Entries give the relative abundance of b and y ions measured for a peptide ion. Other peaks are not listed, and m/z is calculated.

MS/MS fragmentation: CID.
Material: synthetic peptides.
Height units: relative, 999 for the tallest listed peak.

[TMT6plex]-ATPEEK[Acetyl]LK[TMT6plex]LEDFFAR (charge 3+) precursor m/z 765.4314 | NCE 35
301.207 70 b1+
393.224 20 y3+
402.255 100 b2+
520.795 10 b7++
540.293 769 y4+
628.350 150 b4+
655.320 120 y5+
684.398 70 y9++
699.424 230 b8++
755.966 40 b9++
757.393 20 b5+
784.362 50 y6+
820.487 230 b10++
833.972 150 y11++
878.001 999 b11++
897.446 100 y7+
898.493 40 y12++
927.498 60 b6+
947.020 430 y13++
951.535 170 b12++
997.543 140 y14++
1025.069 190 b13++
1040.583 50 b7+
1060.588 270 b14++
1254.704 30 y8+

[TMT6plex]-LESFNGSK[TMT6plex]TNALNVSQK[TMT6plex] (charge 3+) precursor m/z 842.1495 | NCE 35
343.254 120 b1+
376.276 220 y1+
472.297 240 b2+
504.334 110 y2+
559.329 90 b3+
591.366 539 y3+
602.348 20 y9++
661.379 250 b8++
690.435 270 y4+
706.397 80 b4+
711.903 90 b9++
768.925 430 b10++
780.977 80 y10++
804.478 999 y5+
820.440 250 b5+
824.493 140 y11++
853.004 160 y12++
860.985 400 b12++
877.462 50 b6+
910.026 240 y13++
917.562 609 y6+
964.494 60 b7+
967.541 490 b14++
983.560 140 y14++
988.599 180 y7+
1011.057 200 b15++
1027.076 500 y15++
1075.086 80 b16++
1091.597 340 y16++
1102.642 120 y8+
1203.689 100 y9+
1321.752 20 b8+
1422.799 10 b9+
1536.842 10 b10+
1607.879 10 b11+
1934.075 10 b14+

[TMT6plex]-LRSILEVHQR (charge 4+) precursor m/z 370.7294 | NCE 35
175.119 30 y1+
220.622 250 y3++
250.181 40 b2++
270.156 749 y4++
293.697 20 b3++
303.178 270 y2+
327.854 10 y8+++
343.254 20 b1+
350.239 50 b4++
391.219 30 y6++
393.247 70 b8+++
406.781 140 b5++
435.933 30 b9+++
440.236 140 y3+
447.761 10 y7++
471.303 999 b6++
491.277 10 y8++
520.837 320 b7++
539.305 20 y4+
589.366 20 b8++

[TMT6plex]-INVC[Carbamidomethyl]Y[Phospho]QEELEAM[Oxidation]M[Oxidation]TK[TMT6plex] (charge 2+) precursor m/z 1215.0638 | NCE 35
343.254 40 b1+
376.276 260 y1+
457.297 260 b2+
477.323 200 y2+
556.366 300 b3+
607.304 40 y8++
624.359 160 y3+
716.396 260 b4+
771.394 120 y4+
842.431 450 y5+
857.369 20 y11++
937.385 20 y12++
959.426 240 b5+
971.474 380 y6+
986.919 130 y13++
1043.940 50 y14++
1084.558 400 y7+
1087.484 460 b6+
1216.527 100 b7+
1342.643 160 y9+
1345.570 629 b8+
1458.654 579 b9+
1470.702 100 y10+
1587.696 999 b10+
1658.733 400 b11+
1713.731 80 y11+
1805.769 130 b12+
1873.762 120 y12+
1952.804 80 b13+
1972.830 110 y13+

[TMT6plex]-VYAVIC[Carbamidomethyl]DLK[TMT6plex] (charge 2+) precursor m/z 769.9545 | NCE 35
329.239 220 b1+
376.276 170 y1+
488.789 60 y6++
489.360 999 y2+
492.302 240 b2+
563.339 470 b3+
604.387 110 y3+
605.839 10 y8++
662.407 619 b4+
764.417 110 y4+
775.492 120 b5+
877.501 490 y5+
935.522 80 b6+
976.570 290 y6+
1047.607 270 y7+
1050.549 879 b7+
1163.633 120 b8+
1210.670 539 y8+

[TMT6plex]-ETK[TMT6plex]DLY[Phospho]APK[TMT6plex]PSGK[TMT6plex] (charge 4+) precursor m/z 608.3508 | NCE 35
309.195 10 y4++
359.213 40 b1+
376.276 20 y1+
409.263 90 b3++
433.297 40 y2+
460.260 20 b2+
466.776 999 b4++
487.824 10 y5++
520.329 30 y3+
523.318 140 b5++
536.350 190 y6++
571.869 50 y7++
617.382 659 y4+
637.691 10 b10+++
644.833 80 b6++
657.714 30 y11+++
666.702 10 b11+++
680.352 120 b7++
685.709 30 b12+++
691.397 110 y12+++
693.383 50 y8++
728.878 90 b8++
749.925 420 y9++
807.439 40 y10++
907.507 20 b9++
932.545 10 b4+

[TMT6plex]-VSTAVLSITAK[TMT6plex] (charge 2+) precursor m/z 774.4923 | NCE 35
329.239 320 b1+
376.276 420 y1+
416.271 160 b2+
447.313 350 y2+
516.337 30 y8++
517.318 240 b3+
548.361 819 y3+
588.355 669 b4+
661.445 400 y4+
687.424 999 b5+
748.477 939 y5+
800.508 699 b6+
861.561 849 y6+
887.540 360 b7+
960.629 440 y7+
1000.624 110 b8+
1031.666 270 y8+
1101.672 240 b9+
1132.714 210 y9+
1172.709 60 b10+
1219.746 639 y10+

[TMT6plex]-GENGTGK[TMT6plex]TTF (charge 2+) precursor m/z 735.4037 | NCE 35
287.192 130 b1+
416.234 480 b2+
530.277 360 b3+
551.816 949 b7++
587.299 180 b4+
602.340 999 b8++
652.864 869 b9++
688.346 210 b5+
725.440 50 y4+
745.368 110 b6+
782.461 360 y5+
883.509 180 y6+
940.530 490 y7+
1054.573 589 y8+
1102.626 40 b7+
1183.616 110 y9+

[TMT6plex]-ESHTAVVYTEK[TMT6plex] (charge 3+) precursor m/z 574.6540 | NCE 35
292.156 10 b3++
342.679 80 b4++
359.213 10 b1+
376.276 340 y1+
378.198 210 b5++
385.218 30 y4++
427.732 999 b6++
446.245 10 b2+
477.266 969 b7++
484.287 10 y6++
505.318 310 y2+
558.798 440 b8++
583.304 20 b3+
606.366 440 y3+
609.322 170 b9++
673.843 280 b10++
682.375 20 y10++
684.351 10 b4+
755.389 20 b5+
769.429 529 y4+
854.457 40 b6+
868.498 170 y5+
953.525 40 b7+
967.566 30 y6+

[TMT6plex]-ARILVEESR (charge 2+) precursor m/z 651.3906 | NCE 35
262.151 659 y2+
301.207 10 b1+
391.194 220 y3+
391.776 30 b5++
456.297 50 b6++
457.308 70 b2+
501.291 20 y8++
520.236 60 y4+
520.819 30 b7++
564.335 80 b8++
570.393 20 b3+
619.305 190 y5+
683.477 30 b4+
732.389 40 y6+
782.545 60 b5+
845.473 100 y7+
911.588 320 b6+
1040.630 999 b7+
1127.662 110 b8+

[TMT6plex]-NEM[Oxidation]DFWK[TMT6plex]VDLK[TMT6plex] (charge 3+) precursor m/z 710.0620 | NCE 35
376.276 77 y1+
473.256 77 b2+
489.360 922 y2+
604.387 154 y3+
697.434 845 y7++
735.318 307 b4+
762.900 77 b8++
820.413 999 b9++

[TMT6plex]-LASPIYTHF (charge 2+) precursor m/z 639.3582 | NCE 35
303.145 350 y2+
343.254 60 b1+
404.193 150 y3+
414.291 60 b2+
501.323 170 b3+
556.819 999 b8++
567.256 360 y4+
711.460 400 b5+
777.393 40 y6+
864.425 40 y7+
874.524 440 b6+
935.462 80 y8+
975.571 889 b7+